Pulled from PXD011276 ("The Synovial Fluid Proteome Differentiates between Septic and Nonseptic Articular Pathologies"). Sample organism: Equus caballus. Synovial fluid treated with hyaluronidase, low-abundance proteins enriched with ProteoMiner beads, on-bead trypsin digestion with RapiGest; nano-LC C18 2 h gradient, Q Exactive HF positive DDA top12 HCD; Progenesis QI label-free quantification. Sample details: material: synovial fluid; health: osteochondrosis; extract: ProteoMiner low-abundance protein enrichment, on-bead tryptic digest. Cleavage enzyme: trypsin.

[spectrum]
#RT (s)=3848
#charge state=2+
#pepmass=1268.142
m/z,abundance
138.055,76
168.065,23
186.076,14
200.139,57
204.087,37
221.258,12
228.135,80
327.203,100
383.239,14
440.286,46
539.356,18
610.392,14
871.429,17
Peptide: [Carbamidomethyl]-GLVLVAFSQYLQQC[Carbamidomethyl]PFEDHVK
Confidence in the match: toss-up, 40%
Other possibilities: other (toss-up, 60%)
Precursor neutral mass: 2534.269 Da
Interpreted peaks: y3 (383.239) | y7 (871.429) | b2 (228.135) | b3 (327.203) | b4 (440.286) | b5 (539.356) | b6 (610.392) | a2 (200.139)